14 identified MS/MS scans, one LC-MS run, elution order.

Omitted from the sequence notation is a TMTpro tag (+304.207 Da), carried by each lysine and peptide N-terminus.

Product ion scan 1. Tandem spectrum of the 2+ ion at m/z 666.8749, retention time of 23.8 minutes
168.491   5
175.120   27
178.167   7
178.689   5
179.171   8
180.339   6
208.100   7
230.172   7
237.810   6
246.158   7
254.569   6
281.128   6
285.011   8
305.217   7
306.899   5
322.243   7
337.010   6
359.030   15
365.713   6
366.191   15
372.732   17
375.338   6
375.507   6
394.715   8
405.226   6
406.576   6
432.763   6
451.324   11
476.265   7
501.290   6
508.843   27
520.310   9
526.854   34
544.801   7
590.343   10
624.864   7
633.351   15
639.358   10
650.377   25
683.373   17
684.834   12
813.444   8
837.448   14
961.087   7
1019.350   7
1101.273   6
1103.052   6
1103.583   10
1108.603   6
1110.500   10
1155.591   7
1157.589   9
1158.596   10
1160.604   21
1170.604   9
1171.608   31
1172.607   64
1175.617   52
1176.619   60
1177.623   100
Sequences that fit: {"SQYPGLHAR": "98%"}
What each peak is: 175.120 is y1; 246.158 is y2; 305.217 is cleaved tag; 366.191 is y3-NH3; 520.310 is b2; 633.351 is y6-NH3; 650.377 is y6; 683.373 is b3; 813.444 is y7; 837.448 is b5

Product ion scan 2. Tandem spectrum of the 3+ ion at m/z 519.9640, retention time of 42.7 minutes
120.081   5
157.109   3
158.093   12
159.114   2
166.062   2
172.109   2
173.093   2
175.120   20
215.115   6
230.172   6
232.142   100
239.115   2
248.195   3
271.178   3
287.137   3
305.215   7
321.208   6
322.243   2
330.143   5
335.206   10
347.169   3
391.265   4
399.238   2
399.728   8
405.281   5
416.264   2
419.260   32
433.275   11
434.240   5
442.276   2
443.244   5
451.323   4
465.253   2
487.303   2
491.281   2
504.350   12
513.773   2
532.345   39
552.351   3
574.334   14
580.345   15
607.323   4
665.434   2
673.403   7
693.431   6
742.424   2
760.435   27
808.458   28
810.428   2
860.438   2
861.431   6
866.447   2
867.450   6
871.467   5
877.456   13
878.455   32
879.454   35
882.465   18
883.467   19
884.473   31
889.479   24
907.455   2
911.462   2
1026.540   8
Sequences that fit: {"NIHESVSAQIR": "99%"}
What each peak is: 157.109 is y1-H2O; 158.093 is y1-NH3; 175.120 is y1; 271.178 is y2-NH3; 287.137 is int SAQ; 305.215 is cleaved tag; 335.206 is b3 2+; 391.265 is a1; 399.238 is y3-NH3; 399.728 is b4 2+; 416.264 is y3; 419.260 is b1; 434.240 is b5-H2O 2+; 443.244 is b5 2+; 487.303 is y4; 504.350 is a2; 513.773 is y9 2+; 532.345 is b2; 574.334 is y5; 673.403 is y6; 742.424 is y7-H2O; 760.435 is y7; 871.467 is y8-H2O; 889.479 is y8; 1026.540 is y9

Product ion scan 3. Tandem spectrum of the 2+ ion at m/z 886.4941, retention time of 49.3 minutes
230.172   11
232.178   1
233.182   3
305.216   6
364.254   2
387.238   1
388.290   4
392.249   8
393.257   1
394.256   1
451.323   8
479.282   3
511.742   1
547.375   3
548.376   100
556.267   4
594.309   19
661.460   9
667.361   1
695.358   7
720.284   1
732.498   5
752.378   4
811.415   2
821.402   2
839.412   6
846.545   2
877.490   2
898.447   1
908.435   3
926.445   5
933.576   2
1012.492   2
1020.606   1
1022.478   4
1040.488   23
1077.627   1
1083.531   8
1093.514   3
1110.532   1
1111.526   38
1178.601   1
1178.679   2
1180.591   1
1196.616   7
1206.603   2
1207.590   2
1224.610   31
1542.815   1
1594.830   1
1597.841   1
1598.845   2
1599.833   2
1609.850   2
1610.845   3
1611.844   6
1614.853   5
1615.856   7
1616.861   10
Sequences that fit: {"SSDTGSSNALPK": "99%"}
What each peak is: 305.216 is cleaved tag; 364.254 is a1; 392.249 is b1; 451.323 is y1; 479.282 is b2; 548.376 is y2; 594.309 is b3; 661.460 is y3; 667.361 is a4; 695.358 is b4; 732.498 is y4; 752.378 is b5; 811.415 is a6; 821.402 is b6-H2O; 839.412 is b6; 846.545 is y5; 877.490 is precursor-H2O 2+; 898.447 is a7; 908.435 is b7-H2O; 926.445 is b7; 933.576 is y6; 1012.492 is a8; 1020.606 is y7; 1022.478 is b8-H2O; 1040.488 is b8; 1077.627 is y8; 1083.531 is a9; 1093.514 is b9-H2O; 1111.526 is b9; 1178.679 is y9; 1196.616 is a10; 1206.603 is b10-H2O; 1207.590 is b10-NH3; 1224.610 is b10

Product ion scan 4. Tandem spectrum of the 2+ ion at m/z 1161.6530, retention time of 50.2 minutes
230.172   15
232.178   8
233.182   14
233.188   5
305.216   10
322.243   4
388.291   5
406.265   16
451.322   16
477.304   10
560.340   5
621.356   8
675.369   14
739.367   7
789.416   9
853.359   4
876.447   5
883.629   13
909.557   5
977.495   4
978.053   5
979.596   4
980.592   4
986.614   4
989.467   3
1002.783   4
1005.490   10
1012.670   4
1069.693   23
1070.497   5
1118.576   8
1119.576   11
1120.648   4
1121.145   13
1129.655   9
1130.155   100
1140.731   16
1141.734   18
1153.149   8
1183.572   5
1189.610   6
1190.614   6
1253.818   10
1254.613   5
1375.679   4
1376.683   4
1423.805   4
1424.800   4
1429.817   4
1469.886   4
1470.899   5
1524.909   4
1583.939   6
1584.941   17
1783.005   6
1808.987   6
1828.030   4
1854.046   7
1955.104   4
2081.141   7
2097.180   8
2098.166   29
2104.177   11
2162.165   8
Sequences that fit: {"TAM(+15.99)DNSEIAGEKK": "99%"}
What each peak is: 305.216 is cleaved tag; 406.265 is b1; 451.322 is y1; 477.304 is b2; 560.340 is b3-CH4SO; 675.369 is b4-CH4SO; 739.367 is b4; 789.416 is b5-CH4SO; 876.447 is b6-CH4SO; 883.629 is y2; 1005.490 is b7-CH4SO; 1012.670 is y3; 1069.693 is y4; 1118.576 is b8-CH4SO; 1119.576 is b8-CH4SO isotope; 1129.655 is precursor-CH4SO 2+; 1140.731 is y5; 1141.734 is y5 isotope; 1153.149 is precursor-NH3 2+; 1189.610 is b9-CH4SO; 1190.614 is b9-CH4SO isotope; 1253.818 is y6; 1375.679 is b11-CH4SO; 1376.683 is b11-CH4SO isotope; 1469.886 is y8; 1470.899 is y8 isotope; 1583.939 is y9

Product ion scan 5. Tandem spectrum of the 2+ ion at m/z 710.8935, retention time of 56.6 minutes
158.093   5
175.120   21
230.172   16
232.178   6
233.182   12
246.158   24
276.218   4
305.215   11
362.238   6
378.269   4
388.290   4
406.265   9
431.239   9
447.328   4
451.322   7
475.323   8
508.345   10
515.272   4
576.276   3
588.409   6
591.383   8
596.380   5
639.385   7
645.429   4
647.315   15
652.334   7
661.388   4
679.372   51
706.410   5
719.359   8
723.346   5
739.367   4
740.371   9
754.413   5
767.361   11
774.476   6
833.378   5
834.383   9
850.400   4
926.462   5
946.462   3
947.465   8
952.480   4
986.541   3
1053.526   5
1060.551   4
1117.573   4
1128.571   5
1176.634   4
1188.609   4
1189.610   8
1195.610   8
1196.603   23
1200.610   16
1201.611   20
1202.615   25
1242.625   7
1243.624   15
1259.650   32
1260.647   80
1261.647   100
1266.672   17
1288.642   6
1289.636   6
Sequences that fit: {"GLLGEAGGSEAR": "90%"}
What each peak is: 158.093 is y1-NH3; 175.120 is y1; 246.158 is y2; 305.215 is cleaved tag; 362.238 is b1; 447.328 is a2; 475.323 is b2; 576.276 is y6; 588.409 is b3; 645.429 is b4; 647.315 is y7; 774.476 is b5; 833.378 is y9; 946.462 is y10

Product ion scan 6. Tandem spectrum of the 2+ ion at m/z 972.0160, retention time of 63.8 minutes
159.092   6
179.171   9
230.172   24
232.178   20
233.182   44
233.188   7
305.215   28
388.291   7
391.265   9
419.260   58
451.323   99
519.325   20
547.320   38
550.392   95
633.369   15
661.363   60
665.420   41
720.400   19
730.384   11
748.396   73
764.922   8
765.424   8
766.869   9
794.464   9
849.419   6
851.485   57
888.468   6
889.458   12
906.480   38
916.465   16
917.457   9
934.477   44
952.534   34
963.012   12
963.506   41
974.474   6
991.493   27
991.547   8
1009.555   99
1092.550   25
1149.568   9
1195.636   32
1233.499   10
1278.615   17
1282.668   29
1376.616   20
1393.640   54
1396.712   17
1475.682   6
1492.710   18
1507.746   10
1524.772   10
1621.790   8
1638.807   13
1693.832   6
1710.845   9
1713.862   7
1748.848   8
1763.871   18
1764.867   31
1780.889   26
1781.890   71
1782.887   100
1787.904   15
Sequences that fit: {"NQNSWGTGEDVK": "99%"}
What each peak is: 159.092 is immonium W; 305.215 is cleaved tag; 391.265 is a1; 419.260 is b1; 451.323 is y1; 519.325 is a2; 547.320 is b2; 550.392 is y2; 633.369 is a3; 661.363 is b3; 665.420 is y3; 720.400 is a4; 730.384 is b4-H2O; 748.396 is b4; 794.464 is y4; 851.485 is y5; 906.480 is a5; 916.465 is b5-H2O; 917.457 is b5-NH3; 934.477 is b5; 952.534 is y6; 963.012 is precursor-H2O 2+; 963.506 is precursor-NH3 2+; 974.474 is b6-NH3; 991.493 is b6; 991.547 is y7-H2O; 1009.555 is y7; 1092.550 is b7; 1149.568 is b8; 1195.636 is y8; 1278.615 is b9; 1282.668 is y9; 1376.616 is b10-NH3; 1393.640 is b10; 1396.712 is y10; 1475.682 is b11-NH3; 1492.710 is b11; 1507.746 is y11-NH3; 1524.772 is y11

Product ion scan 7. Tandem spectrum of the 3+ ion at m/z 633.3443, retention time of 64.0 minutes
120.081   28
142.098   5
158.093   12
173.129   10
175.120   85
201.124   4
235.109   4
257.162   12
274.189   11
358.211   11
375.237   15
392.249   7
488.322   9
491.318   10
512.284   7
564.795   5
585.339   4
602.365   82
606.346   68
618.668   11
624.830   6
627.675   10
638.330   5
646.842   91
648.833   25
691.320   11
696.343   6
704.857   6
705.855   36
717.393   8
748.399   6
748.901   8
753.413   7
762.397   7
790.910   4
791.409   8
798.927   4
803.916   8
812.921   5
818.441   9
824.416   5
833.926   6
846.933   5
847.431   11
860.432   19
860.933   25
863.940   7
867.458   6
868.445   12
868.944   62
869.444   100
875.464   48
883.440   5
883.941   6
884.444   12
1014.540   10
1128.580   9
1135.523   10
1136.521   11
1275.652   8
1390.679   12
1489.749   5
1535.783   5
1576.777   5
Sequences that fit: {"SVDFNRGTDNITVR": "99%"}
What each peak is: 120.081 is immonium F; 158.093 is y1-NH3; 173.129 is int TV-CO; 175.120 is y1; 201.124 is int TV; 257.162 is y2-NH3; 274.189 is y2; 358.211 is y3-NH3; 375.237 is y3; 392.249 is b1; 488.322 is y4; 491.318 is b2; 512.284 is b6 2+; 564.795 is y10-NH3 2+; 585.339 is y5-NH3; 602.365 is y5; 606.346 is b3; 638.330 is y11-NH3 2+; 646.842 is y11 2+; 648.833 is b9 2+; 705.855 is b10 2+; 717.393 is y6; 753.413 is b4; 762.397 is b11 2+; 803.916 is b12-H2O 2+; 812.921 is b12 2+; 818.441 is y7; 867.458 is b5; 875.464 is y8; 1014.540 is y9-NH3; 1128.580 is y10-NH3; 1275.652 is y11-NH3; 1390.679 is y12-NH3; 1489.749 is y13-NH3

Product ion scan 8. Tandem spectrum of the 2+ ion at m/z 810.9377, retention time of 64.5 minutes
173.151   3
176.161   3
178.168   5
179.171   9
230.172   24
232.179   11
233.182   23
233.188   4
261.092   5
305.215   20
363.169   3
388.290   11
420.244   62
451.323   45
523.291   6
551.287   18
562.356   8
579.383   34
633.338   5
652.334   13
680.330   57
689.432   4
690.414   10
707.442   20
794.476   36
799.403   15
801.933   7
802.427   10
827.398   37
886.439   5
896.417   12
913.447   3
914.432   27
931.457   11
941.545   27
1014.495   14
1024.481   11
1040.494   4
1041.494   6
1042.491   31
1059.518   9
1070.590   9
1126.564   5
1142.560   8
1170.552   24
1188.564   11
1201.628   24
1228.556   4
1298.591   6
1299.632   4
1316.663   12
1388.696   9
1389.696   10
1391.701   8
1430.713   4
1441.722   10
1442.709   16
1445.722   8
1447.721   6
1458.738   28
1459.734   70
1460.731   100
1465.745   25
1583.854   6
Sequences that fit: {"DMEFSQQK": "99%"}
What each peak is: 261.092 is int ME; 305.215 is cleaved tag; 363.169 is int FSQ; 420.244 is b1; 451.323 is y1; 523.291 is a2; 551.287 is b2; 562.356 is y2-NH3; 579.383 is y2; 652.334 is a3; 680.330 is b3; 689.432 is y3-H2O; 690.414 is y3-NH3; 707.442 is y3; 794.476 is y4; 799.403 is a4; 801.933 is precursor-H2O 2+; 802.427 is precursor-NH3 2+; 827.398 is b4; 886.439 is a5; 896.417 is b5-H2O; 914.432 is b5; 941.545 is y5; 1014.495 is a6; 1024.481 is b6-H2O; 1042.491 is b6; 1070.590 is y6; 1142.560 is a7; 1170.552 is b7; 1201.628 is y7

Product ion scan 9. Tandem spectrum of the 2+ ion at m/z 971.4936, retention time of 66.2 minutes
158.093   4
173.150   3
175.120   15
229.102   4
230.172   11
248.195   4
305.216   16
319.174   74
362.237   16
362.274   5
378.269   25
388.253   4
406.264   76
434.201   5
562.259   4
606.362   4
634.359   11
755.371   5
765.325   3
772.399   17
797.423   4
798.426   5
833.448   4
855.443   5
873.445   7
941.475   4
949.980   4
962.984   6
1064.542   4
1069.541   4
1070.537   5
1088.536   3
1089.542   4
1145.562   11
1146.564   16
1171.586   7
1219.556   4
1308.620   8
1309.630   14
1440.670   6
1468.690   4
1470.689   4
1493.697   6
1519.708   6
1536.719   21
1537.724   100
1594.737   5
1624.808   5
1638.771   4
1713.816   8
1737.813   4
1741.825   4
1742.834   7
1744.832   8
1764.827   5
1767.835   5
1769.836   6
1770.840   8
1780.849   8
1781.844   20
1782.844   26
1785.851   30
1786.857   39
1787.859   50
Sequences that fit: {"TPMYGSQTPLQDGSR": "99%"}
What each peak is: 158.093 is y1-NH3; 175.120 is y1; 229.102 is int PM; 305.216 is cleaved tag; 319.174 is y3; 378.269 is a1; 406.264 is b1; 434.201 is y4; 562.259 is y5; 606.362 is a3; 634.359 is b3; 755.371 is y7-NH3; 772.399 is y7; 797.423 is b4; 855.443 is y8-H2O; 873.445 is y8; 941.475 is b6; 962.984 is precursor-NH3 2+; 1069.541 is b7; 1070.537 is y10-H2O; 1088.536 is y10; 1089.542 is y10 isotope; 1145.562 is y11; 1146.564 is y11 isotope; 1308.620 is y12; 1536.719 is y14

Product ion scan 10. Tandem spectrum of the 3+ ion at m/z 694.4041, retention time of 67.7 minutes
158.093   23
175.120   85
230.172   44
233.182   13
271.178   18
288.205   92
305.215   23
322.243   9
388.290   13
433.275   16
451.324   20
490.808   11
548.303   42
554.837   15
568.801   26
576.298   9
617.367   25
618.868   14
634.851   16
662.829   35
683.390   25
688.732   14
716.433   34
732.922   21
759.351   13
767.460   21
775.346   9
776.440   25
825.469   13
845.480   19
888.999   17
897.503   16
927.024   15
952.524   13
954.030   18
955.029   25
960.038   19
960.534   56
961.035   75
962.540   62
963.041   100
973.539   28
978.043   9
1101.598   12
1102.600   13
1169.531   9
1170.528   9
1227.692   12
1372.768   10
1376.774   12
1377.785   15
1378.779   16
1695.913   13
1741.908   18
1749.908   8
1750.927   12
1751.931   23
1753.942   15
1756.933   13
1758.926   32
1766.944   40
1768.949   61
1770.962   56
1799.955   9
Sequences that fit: {"QDKQQEVSLELR": "99%"}
What each peak is: 158.093 is y1-NH3; 175.120 is y1; 271.178 is y2-NH3; 288.205 is y2; 305.215 is cleaved tag; 433.275 is b1; 490.808 is b3 2+; 548.303 is b2; 554.837 is b4 2+; 617.367 is y5; 618.868 is b5 2+; 683.390 is b6 2+; 688.732 is precursor-NH3 3+; 716.433 is y6; 732.922 is b7 2+; 767.460 is y10 2+; 776.440 is b8 2+; 845.480 is y7; 888.999 is b10-NH3 2+; 897.503 is b10 2+; 973.539 is y8; 1101.598 is y9; 1102.600 is y9 isotope

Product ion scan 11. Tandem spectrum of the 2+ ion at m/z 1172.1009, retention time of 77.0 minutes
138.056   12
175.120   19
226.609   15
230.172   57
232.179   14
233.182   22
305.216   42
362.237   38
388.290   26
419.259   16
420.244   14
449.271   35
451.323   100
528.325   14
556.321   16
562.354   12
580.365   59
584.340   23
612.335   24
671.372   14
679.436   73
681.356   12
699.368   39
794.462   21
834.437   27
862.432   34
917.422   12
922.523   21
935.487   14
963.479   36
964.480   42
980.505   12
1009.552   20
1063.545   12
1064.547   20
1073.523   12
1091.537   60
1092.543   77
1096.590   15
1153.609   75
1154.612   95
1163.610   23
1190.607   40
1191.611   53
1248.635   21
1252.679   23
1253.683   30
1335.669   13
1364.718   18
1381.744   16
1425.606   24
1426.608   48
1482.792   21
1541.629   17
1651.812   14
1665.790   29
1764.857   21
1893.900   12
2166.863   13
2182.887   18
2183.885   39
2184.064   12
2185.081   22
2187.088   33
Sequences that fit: {"GSYSYTQVGSSGADVEK": "90%"}
What each peak is: 305.216 is cleaved tag; 362.237 is b1; 449.271 is b2; 451.323 is y1; 562.354 is y2-H2O; 580.365 is y2; 584.340 is a3; 612.335 is b3; 671.372 is a4; 679.436 is y3; 681.356 is b4-H2O; 699.368 is b4; 794.462 is y4; 834.437 is a5; 862.432 is b5; 922.523 is y6; 935.487 is a6; 963.479 is b6; 964.480 is b6 isotope; 1009.552 is y7; 1063.545 is a7; 1073.523 is b7-H2O; 1091.537 is b7; 1092.543 is b7 isotope; 1096.590 is y8; 1153.609 is y9; 1154.612 is y9 isotope; 1190.607 is b8; 1191.611 is b8 isotope; 1252.679 is y10; 1253.683 is y10 isotope

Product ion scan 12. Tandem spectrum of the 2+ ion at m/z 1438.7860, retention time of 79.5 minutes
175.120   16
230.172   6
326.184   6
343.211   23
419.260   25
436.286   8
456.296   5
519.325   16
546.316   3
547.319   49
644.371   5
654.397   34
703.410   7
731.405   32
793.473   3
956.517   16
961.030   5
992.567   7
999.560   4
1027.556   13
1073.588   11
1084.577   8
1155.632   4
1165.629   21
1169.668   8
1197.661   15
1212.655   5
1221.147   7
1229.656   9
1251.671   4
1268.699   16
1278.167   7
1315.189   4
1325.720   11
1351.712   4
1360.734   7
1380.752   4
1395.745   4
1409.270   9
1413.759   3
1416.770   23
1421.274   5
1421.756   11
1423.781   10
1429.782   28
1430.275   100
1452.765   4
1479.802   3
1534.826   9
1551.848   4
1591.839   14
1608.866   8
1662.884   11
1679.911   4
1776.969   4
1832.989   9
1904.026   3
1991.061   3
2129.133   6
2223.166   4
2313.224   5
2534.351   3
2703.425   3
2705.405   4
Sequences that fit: {"NQPSPQAGLAGPGPAGYGAARPTIPAR": "99%"}
What each peak is: 175.120 is y1; 326.184 is y3-NH3; 343.211 is y3; 419.260 is b1; 456.296 is y4; 519.325 is a2; 547.319 is b2; 644.371 is b3; 654.397 is y6; 703.410 is a4; 731.405 is b4; 793.473 is y7-NH3; 956.517 is b6; 961.030 is y21 2+; 992.567 is y10-NH3; 999.560 is a7; 1027.556 is b7; 1073.588 is y23 2+; 1084.577 is b8; 1155.632 is y11-NH3; 1165.629 is y25 2+; 1169.668 is a9; 1197.661 is b9; 1212.655 is y12-NH3; 1221.147 is y26-NH3 2+; 1229.656 is y26 2+; 1251.671 is b10-NH3; 1268.699 is b10; 1325.720 is b11; 1380.752 is y14-NH3; 1429.782 is precursor-H2O 2+; 1430.275 is precursor-NH3 2+; 1479.802 is b13; 1534.826 is y16-NH3; 1551.848 is y16; 1591.839 is y17-NH3; 1608.866 is y17; 1662.884 is y18-NH3; 1679.911 is y18; 1832.989 is y20-NH3; 1904.026 is y21-NH3; 2129.133 is y23-NH3; 2223.166 is b21; 2313.224 is y25-NH3; 2534.351 is b24

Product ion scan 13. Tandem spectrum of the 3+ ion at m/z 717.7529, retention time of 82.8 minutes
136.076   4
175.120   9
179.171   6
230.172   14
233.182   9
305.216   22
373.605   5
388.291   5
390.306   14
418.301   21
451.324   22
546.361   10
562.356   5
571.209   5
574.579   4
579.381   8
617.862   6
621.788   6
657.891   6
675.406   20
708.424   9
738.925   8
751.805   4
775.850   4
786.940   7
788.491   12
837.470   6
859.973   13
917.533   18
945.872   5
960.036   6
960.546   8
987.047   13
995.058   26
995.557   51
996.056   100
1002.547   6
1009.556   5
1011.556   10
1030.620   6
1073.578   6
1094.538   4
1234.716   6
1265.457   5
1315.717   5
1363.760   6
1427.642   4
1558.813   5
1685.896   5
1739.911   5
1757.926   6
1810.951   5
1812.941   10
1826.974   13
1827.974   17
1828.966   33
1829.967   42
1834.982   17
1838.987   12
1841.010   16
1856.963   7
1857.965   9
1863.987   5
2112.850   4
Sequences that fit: {"LQELELQREEQK": "99%"}
What each peak is: 305.216 is cleaved tag; 390.306 is a1; 418.301 is b1; 451.324 is y1; 546.361 is b2; 562.356 is y2-NH3; 579.381 is y2; 617.862 is y7 2+; 657.891 is b8 2+; 675.406 is b3; 708.424 is y3; 738.925 is y9 2+; 786.940 is b10 2+; 788.491 is b4; 837.470 is y4; 917.533 is b5; 1030.620 is b6; 1234.716 is y7; 1363.760 is y8

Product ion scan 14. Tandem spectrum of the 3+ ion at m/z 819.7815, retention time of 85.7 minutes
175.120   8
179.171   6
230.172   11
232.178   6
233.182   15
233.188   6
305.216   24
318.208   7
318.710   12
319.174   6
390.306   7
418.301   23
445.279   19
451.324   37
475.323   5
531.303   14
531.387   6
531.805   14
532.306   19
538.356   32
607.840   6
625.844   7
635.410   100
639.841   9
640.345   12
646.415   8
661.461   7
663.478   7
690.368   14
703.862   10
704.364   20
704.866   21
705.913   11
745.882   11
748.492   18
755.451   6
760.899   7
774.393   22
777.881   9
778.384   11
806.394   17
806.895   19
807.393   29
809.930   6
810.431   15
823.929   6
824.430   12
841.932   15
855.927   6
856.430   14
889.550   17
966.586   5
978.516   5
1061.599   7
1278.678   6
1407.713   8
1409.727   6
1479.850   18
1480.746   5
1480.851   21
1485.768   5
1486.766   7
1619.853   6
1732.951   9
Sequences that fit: {"RVTLDGDSEEM(+15.99)GVIPSK": "90%"}
What each peak is: 305.216 is cleaved tag; 318.208 is y3 2+; 445.279 is b5 2+; 451.324 is y1; 531.303 is b7 2+; 531.805 is b7 2+ isotope; 532.306 is b7 2+ 2nd isotope; 538.356 is y2; 635.410 is y3; 690.368 is y10-NH3 2+; 703.862 is b10 2+; 748.492 is y4; 889.550 is b5; 1061.599 is b7

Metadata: The origin of the sample is Mus musculus. Recorded for this sample: run type: fraction series; material: cerebellum; fraction: 64. The enzyme used for digestion was trypsin. Note that the data were acquired on Orbitrap Exploris 480 with HCD fragmentation.